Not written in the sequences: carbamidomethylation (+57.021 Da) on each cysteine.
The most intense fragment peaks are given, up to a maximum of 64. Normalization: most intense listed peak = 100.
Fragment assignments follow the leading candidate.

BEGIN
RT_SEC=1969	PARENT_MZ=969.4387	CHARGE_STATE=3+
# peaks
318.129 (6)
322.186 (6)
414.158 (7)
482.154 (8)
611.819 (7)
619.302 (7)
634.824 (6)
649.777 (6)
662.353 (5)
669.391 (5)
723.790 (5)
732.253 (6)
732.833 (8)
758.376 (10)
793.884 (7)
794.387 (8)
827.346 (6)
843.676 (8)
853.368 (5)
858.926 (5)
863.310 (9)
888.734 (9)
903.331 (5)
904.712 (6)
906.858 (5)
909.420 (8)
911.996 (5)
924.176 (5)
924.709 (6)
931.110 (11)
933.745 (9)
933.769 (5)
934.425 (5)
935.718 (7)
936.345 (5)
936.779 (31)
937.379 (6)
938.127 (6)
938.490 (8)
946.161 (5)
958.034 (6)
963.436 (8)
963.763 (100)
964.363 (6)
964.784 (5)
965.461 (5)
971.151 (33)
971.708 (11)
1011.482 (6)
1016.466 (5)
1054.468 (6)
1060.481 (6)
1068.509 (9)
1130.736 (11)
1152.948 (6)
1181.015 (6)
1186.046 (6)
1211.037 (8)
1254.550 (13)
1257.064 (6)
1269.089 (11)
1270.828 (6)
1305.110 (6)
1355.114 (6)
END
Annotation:
| m/z | ion |
|---|---|
| 853.368 | y7 |
| 758.376 | y13^2 |
| 793.884 | y14^2 +A |
| 1016.466 | y19^2 |
| 1186.046 | b23^2 |
| 1068.509 | y21-98^2 |
| 1305.110 | y25-98^2 |
| 1269.089 | b25-98^2 |
| 936.779 | prec-98^3 |
| 963.436 | prec-18^3 |
| 963.763 | prec-17^3 |
| 794.387 | y14^2+i |
Ranked matches: {"QATVSWDSGGSDEAPPKPSRPGYPS[Phospho]PR": "75%", "QATVSWDSGGSDEAPPKPSRPGY[Phospho]PSPR": "10%"}
The fragments leave the site open.
Measured neutral mass: 2905.294 Da

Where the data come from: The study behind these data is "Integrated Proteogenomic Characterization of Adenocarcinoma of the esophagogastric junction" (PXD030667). Taxon: Homo sapiens. Proteins were proteolysed with trypsin. Mass spectrometer used: autoflex.